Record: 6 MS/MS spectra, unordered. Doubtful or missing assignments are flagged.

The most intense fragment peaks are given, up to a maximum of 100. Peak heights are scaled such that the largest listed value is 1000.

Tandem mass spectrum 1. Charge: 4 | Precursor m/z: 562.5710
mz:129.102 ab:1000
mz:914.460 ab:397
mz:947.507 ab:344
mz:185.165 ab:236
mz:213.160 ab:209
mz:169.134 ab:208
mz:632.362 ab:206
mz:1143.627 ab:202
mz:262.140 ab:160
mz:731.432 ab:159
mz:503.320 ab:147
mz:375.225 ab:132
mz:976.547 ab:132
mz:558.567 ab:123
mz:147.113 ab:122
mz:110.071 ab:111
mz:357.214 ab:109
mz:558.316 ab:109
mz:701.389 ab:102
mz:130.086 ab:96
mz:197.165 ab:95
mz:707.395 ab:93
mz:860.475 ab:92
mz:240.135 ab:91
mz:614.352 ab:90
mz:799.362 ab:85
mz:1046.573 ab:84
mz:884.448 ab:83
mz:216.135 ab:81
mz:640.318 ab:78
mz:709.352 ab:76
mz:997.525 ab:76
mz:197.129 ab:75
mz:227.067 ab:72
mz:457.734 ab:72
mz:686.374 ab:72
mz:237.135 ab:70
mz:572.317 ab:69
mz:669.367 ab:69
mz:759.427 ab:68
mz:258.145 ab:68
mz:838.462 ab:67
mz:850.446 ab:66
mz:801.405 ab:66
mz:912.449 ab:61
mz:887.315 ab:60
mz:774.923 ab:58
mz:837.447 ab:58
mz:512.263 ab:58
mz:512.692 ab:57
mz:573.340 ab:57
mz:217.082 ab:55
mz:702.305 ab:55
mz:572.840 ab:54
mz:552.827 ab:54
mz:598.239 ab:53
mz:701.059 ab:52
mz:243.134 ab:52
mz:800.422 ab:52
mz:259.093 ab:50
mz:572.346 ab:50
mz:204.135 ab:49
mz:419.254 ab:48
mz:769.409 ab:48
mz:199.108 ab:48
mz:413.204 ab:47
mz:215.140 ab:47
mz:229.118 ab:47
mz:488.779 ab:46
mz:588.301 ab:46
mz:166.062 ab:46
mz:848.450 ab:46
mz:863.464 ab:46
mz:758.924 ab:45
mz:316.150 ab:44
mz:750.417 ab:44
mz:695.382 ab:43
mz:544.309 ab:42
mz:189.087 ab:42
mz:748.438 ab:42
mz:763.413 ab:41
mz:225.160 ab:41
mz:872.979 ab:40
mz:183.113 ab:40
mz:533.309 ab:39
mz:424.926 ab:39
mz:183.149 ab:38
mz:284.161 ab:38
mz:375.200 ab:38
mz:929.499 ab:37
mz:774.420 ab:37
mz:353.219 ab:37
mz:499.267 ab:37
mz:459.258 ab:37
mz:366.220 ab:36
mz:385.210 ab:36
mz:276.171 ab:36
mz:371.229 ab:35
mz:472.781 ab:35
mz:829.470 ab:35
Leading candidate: unassigned
Measured neutral mass: 2246.255 Da

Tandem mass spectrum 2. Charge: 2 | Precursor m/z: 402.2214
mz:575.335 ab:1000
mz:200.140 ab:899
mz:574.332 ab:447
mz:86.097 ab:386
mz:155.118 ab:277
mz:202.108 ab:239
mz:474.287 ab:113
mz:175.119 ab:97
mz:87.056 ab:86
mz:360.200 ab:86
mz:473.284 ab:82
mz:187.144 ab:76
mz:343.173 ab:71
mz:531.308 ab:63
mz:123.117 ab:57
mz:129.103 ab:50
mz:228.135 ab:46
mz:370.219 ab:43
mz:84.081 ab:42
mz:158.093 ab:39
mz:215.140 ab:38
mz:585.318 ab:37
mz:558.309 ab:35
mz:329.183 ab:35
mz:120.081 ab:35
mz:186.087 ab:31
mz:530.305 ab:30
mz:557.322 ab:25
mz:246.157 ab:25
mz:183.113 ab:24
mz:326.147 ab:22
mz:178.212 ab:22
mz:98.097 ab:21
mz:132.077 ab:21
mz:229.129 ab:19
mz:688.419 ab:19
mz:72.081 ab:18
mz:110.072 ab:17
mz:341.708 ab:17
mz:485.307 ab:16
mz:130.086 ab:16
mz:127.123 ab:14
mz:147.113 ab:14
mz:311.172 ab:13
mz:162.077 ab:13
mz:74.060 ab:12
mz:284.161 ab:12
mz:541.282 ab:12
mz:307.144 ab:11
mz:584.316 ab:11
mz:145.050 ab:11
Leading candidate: N(+0.98)LKSNAR (confidence 90%) / NLKSNAR with an M+1 precursor (confidence 10%)
Calculated monoisotopic mass: 802.4297 Da
Measured neutral mass: 802.428 Da
Assignments under the best match:
575.335 → y5
86.097 → imm(L/I)
175.119 → y1
87.056 → imm(N)
360.200 → y3
343.173 → y3-NH3
84.081 → imm(K-NH3)
158.093 → y1-NH3
558.309 → b5
530.305 → a5
557.322 → y5-H2O
246.157 → y2
229.129 → y2-NH3
688.419 → y6
541.282 → b5-NH3

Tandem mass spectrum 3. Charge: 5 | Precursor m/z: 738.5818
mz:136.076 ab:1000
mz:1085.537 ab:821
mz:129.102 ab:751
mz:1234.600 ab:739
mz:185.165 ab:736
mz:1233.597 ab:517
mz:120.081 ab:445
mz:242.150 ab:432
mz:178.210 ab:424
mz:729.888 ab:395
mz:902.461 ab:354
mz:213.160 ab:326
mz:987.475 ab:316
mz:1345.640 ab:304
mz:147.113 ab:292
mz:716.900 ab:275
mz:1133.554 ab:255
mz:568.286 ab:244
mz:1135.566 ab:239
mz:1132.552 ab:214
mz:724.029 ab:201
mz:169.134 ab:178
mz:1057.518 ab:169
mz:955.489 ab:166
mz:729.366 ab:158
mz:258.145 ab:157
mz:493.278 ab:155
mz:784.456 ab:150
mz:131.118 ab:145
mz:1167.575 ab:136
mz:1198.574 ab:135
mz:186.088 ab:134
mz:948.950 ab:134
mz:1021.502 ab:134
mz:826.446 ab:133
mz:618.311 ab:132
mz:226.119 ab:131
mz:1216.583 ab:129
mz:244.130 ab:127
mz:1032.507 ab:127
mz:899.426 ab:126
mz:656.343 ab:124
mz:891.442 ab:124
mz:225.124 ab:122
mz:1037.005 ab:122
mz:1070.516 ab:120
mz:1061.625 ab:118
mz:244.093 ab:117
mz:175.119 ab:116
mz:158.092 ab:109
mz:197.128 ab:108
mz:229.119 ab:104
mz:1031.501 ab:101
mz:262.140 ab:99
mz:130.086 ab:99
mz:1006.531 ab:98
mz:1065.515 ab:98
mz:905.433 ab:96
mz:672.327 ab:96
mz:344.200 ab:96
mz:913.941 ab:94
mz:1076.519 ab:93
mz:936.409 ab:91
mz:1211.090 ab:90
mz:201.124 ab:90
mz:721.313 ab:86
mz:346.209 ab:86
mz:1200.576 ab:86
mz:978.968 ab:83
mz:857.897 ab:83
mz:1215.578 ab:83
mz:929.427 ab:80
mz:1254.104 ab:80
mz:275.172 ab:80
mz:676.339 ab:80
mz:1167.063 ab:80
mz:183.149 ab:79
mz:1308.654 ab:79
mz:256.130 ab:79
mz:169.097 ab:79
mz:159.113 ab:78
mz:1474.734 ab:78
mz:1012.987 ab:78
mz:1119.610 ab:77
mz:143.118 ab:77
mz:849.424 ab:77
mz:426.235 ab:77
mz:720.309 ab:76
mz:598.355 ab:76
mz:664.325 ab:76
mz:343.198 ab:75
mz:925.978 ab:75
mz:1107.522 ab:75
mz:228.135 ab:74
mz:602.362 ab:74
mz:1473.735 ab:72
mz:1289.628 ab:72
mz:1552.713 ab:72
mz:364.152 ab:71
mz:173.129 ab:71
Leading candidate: IVLDKLQSVNASSYPVFESHKFQDEGLYFAQK with an M+1 precursor (confidence 90%)
Calculated monoisotopic mass: 3686.8621 Da
Measured neutral mass: 3687.873 Da (M+1 peak)
Assignments:
136.076 → imm(Y)
1085.537 → y18^2
129.102 → y1-H2O
185.165 → a2
120.081 → imm(F)
213.160 → b2
987.475 → y16^2
1345.640 → y11
147.113 → y1
724.029 → y18^3
955.489 → y8
258.145 → y2-NH3
493.278 → y4
1167.575 → y19^2 iso1
1198.574 → y10
826.446 → y7
656.343 → y5
1037.005 → y17^2
1070.516 → y9
130.086 → y1-NH3
905.433 → y15-NH3^2
344.200 → int. PVF
913.941 → y15^2
346.209 → y3
978.968 → y16-NH3^2
1254.104 → y21^2
275.172 → y2
1167.063 → y19^2
1474.734 → y12 iso1
849.424 → y14^2
664.325 → y11-H2O^2
1473.735 → y12
1289.628 → y22^2
364.152 → int. FES

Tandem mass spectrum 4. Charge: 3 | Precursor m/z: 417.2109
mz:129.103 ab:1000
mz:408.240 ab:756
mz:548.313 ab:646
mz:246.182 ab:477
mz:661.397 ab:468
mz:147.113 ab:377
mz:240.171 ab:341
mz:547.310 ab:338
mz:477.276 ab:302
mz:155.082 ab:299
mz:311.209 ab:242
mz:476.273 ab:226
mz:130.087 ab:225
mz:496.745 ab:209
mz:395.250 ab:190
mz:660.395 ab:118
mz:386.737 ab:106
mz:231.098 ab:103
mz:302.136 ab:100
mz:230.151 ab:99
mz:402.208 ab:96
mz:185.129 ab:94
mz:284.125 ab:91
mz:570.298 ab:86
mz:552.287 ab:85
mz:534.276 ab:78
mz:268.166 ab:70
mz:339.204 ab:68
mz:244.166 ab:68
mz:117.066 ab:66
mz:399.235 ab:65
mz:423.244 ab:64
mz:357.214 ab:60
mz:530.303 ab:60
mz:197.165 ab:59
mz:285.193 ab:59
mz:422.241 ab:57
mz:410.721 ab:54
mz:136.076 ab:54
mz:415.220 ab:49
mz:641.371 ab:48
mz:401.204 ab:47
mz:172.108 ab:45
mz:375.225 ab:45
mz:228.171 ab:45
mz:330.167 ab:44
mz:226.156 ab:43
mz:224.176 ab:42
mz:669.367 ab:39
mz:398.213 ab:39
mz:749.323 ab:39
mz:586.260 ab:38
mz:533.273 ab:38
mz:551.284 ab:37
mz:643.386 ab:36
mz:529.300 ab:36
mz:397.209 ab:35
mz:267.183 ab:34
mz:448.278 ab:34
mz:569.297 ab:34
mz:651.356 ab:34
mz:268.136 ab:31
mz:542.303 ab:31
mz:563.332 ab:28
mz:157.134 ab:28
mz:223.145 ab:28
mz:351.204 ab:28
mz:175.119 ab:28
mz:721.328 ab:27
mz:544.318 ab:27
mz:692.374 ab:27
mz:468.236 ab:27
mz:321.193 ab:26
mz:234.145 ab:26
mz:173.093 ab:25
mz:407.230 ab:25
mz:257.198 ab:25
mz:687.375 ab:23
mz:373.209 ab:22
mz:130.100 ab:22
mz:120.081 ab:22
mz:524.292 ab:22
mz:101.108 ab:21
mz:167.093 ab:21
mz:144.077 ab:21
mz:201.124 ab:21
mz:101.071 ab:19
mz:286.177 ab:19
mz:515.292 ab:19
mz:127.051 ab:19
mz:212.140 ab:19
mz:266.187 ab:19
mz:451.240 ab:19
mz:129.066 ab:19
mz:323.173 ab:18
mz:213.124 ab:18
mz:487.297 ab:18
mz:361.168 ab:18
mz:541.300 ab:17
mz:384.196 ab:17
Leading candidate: no confident match
Measured neutral mass: 1248.611 Da

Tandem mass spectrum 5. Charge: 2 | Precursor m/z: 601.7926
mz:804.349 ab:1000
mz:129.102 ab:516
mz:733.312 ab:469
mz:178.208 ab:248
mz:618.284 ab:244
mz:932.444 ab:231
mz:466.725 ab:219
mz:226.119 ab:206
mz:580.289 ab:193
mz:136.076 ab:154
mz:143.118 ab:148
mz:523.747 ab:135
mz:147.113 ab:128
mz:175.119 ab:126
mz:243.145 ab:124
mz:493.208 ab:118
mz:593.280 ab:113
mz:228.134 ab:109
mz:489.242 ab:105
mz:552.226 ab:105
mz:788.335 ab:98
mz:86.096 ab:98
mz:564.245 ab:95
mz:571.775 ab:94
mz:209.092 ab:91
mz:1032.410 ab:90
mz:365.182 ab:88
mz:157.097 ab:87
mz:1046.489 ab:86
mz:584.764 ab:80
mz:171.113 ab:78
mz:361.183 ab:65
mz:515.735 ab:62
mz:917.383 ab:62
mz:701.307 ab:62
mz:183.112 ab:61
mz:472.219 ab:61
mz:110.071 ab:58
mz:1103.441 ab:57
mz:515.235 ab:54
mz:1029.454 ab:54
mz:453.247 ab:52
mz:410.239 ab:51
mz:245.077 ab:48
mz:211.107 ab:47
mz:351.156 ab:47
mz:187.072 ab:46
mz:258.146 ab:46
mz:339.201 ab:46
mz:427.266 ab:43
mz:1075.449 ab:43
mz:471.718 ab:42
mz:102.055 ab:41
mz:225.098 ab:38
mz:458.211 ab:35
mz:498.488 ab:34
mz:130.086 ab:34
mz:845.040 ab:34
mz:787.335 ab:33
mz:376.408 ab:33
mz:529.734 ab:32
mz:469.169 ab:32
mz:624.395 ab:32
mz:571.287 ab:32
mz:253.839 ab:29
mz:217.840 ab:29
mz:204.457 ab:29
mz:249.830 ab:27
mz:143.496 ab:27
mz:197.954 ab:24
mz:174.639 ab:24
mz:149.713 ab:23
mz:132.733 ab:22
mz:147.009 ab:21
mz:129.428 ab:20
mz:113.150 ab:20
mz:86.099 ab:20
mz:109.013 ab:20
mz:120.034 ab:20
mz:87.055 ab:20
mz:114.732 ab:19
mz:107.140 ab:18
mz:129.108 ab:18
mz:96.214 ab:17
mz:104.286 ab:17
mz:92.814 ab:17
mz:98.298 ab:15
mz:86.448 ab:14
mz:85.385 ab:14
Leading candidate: (+42.01)-LNKADEQGER with an M+1 precursor (confidence 90%)
Calculated monoisotopic mass: 1200.5735 Da
Measured neutral mass: 1201.571 Da (M+1 peak)
Assignments:
804.349 → y7
733.312 → y6
618.284 → y5
932.444 → y8
466.725 → y8^2
523.747 → y9^2
175.119 → y1
489.242 → y4
86.096 → imm(L/I)
1046.489 → y9
361.183 → y3
515.735 → y9-NH3^2 iso1
472.219 → y4-NH3
515.235 → y9-NH3^2
1029.454 → y9-NH3
102.055 → imm(E)
458.211 → y8-NH3^2
87.055 → imm(N)

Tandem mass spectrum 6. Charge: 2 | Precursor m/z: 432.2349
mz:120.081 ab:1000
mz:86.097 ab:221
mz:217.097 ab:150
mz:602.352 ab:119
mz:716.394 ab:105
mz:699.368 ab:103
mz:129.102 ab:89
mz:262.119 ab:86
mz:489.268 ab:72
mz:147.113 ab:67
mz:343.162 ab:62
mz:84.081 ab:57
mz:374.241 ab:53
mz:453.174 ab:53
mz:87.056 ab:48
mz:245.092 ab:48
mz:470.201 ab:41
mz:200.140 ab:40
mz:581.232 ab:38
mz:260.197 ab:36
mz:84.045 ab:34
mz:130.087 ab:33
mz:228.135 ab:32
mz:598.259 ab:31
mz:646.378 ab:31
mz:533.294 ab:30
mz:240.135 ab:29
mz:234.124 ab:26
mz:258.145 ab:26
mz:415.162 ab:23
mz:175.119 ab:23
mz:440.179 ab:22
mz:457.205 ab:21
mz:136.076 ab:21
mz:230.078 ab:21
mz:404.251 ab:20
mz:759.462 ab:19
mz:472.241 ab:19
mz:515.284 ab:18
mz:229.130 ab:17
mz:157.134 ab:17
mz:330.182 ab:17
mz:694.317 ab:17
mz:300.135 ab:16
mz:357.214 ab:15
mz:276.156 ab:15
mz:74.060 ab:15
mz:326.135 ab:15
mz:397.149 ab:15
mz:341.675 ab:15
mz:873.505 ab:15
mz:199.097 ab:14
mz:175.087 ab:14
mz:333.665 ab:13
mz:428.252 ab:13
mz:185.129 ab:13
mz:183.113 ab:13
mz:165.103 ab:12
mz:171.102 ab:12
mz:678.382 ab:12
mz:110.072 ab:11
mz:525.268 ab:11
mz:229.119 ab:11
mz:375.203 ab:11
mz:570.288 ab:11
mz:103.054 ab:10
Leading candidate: FNLN(+0.98)NIK (confidence 95%)
Calculated monoisotopic mass: 862.4549 Da
Measured neutral mass: 862.455 Da
Assignments:
120.081 → imm(F)
86.097 → imm(L/I)
602.352 → y5
716.394 → y6
129.102 → y1-H2O
262.119 → b2
489.268 → y4
147.113 → y1
343.162 → int. NLN(+0.98)
84.081 → imm(K-NH3)
374.241 → y3
87.056 → imm(N)
245.092 → b2-NH3
200.140 → int. NL-CO
260.197 → y2
130.087 → y1-NH3
228.135 → int. NL
234.124 → a2
457.205 → int. NLN(+0.98)N
230.078 → int. N(+0.98)N
472.241 → y4-NH3
357.214 → y3-NH3
229.119 → int. LN(+0.98)
375.203 → b3

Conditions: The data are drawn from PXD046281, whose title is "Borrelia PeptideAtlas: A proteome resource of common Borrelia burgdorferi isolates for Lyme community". Species of origin: Borreliella burgdorferi.